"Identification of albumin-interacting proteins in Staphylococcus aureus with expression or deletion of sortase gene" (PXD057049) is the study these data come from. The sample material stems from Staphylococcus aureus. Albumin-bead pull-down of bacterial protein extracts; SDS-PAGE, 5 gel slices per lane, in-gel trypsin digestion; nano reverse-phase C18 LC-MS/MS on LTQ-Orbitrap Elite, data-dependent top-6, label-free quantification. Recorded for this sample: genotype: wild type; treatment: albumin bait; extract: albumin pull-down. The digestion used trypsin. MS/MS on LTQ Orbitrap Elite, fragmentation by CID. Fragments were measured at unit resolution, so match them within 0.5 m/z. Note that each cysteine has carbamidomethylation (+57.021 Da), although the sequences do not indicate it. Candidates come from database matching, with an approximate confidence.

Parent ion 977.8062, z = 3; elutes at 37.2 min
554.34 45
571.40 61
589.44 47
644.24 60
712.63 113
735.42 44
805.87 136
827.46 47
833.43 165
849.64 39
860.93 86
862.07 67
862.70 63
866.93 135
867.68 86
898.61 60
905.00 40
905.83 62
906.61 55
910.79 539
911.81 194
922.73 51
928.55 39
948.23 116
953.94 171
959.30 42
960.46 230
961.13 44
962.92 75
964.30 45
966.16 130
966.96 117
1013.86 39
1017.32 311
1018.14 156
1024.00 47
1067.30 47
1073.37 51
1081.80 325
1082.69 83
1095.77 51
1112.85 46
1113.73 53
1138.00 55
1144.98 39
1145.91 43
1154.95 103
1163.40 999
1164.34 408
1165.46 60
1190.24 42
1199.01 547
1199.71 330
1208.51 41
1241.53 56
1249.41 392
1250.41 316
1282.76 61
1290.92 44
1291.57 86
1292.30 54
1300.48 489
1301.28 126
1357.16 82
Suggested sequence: GYITTAYENVPLWHERDISHSSAER (prob. 0.99)
Mods: none | Bonds covered: 11 of 24 | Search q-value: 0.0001 | Precursor neutral mass: 2930.397 Da | Order taken from the database: G1-I3, P11-L12, H14-R16, D17-R25
Peaks accounted for:
554.34 45 n/a
571.40 61 n/a
589.44 47 n/a
644.24 60 n/a
712.63 113 y12++
735.42 44 n/a
805.87 136 y13++
827.46 47 n/a
833.43 165 y21+++
849.64 39 n/a
860.93 86 n/a
862.07 67 n/a
862.70 63 n/a
866.93 135 y22+++
867.68 86 n/a
898.61 60 n/a
905.00 40 n/a
905.83 62 n/a
906.61 55 n/a
910.79 539 y15++
911.81 194 n/a
922.73 51 n/a
928.55 39 n/a
948.23 116 n/a
953.94 171 n/a
959.30 42 n/a
960.46 230 y16++
961.13 44 n/a
962.92 75 n/a
964.30 45 n/a
966.16 130 b16++
966.96 117 n/a
1013.86 39 n/a
1017.32 311 y17++
1018.14 156 n/a
1024.00 47 n/a
1067.30 47 n/a
1073.37 51 n/a
1081.80 325 y18++
1082.69 83 n/a
1095.77 51 n/a
1112.85 46 n/a
1113.73 53 n/a
1138.00 55 n/a
1144.98 39 n/a
1145.91 43 n/a
1154.95 103 n/a
1163.40 999 y19++
1164.34 408 n/a
1165.46 60 n/a
1190.24 42 n/a
1199.01 547 y20++
1199.71 330 n/a
1208.51 41 n/a
1241.53 56 n/a
1249.41 392 y21++
1250.41 316 n/a
1282.76 61 n/a
1290.92 44 n/a
1291.57 86 n/a
1292.30 54 n/a
1300.48 489 n/a
1301.28 126 n/a
1357.16 82 n/a